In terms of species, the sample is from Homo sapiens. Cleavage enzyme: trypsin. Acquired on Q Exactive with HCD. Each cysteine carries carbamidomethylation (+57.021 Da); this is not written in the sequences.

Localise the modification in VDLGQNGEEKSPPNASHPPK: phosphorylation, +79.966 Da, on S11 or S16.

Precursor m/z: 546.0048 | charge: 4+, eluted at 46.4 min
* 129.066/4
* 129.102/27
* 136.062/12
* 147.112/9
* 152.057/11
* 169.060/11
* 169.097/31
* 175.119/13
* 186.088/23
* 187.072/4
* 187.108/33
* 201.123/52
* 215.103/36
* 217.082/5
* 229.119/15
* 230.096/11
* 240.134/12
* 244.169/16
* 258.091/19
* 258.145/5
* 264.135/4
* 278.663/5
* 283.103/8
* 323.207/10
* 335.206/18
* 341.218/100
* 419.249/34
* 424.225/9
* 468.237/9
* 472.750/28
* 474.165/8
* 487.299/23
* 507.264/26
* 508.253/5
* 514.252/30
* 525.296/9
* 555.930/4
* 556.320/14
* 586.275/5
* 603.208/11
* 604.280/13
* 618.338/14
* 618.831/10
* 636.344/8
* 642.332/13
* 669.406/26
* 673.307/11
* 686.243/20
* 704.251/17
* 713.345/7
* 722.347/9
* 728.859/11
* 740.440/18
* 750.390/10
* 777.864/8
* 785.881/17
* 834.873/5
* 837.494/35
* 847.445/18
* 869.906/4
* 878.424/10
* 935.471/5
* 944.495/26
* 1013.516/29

Site = S11; peptide = VDLGQNGEEKS[Phospho]PPNASHPPK. Ion evidence (y9++ at 472.750, y8 at 847.445 and y9 at 944.495) fits S11, not S16.

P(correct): 0.99
Ion assignments:
y3: 341.22
b2: 215.10
a2: 187.11
y10-H3PO4: 1013.52
y9++: 472.75
y1-H2O: 129.10
y10-H3PO4++: 507.26
y9: 944.50
y8: 847.45
y15-H3PO4++: 785.88
y2: 244.17
y6-H2O: 618.34
int PPNASH: 604.28
y14-H3PO4++: 728.86
y3-H2O: 323.21
y7: 750.39
y17-H3PO4++: 878.42
y8++: 424.23
y1: 147.11
y6: 636.34
y15++: 834.87